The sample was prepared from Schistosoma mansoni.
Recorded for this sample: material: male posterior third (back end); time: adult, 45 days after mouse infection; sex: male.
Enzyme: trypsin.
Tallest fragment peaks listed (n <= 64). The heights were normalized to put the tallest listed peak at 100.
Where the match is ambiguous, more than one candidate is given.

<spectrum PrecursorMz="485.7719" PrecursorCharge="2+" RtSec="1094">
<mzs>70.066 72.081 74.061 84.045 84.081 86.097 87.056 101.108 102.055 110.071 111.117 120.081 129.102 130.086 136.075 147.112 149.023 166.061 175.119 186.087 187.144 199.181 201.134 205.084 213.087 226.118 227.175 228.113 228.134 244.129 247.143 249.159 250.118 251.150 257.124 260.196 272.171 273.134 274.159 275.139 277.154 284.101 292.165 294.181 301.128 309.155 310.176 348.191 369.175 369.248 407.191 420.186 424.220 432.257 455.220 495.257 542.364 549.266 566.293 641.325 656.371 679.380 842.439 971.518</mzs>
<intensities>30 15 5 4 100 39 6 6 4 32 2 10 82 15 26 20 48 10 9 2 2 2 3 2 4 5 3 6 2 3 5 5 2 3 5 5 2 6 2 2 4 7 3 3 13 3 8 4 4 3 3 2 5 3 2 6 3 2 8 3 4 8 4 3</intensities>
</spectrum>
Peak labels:
m/z 147.112: y1
m/z 310.176: y2
m/z 424.220: y3
m/z 495.257: y4
m/z 566.293: y5
m/z 679.380: y6
m/z 842.439: y7
m/z 292.165: b2
m/z 129.102: y1-H2O
m/z 130.086: y1-NH3
m/z 407.191: y3-NH3
m/z 549.266: y5-NH3
m/z 274.159: b2-H2O
m/z 275.139: b2-NH3
m/z 101.108: a1
m/z 257.124: int. AAN
m/z 348.191: int. YIA
m/z 420.186: int. AANY
m/z 84.081: imm(K-NH3)
m/z 86.097: imm(L/I)
m/z 87.056: imm(N)
m/z 136.075: imm(Y)
Peptide matches:
#1 KYIAANYK: confident
Mods: none | Chemical formula: C46H71N11O12 | Backbone bonds with an ion: 7 of 7 | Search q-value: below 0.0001 | Source protein: Linker histone H1 (G4LZC4) | Order not shown by the fragments: none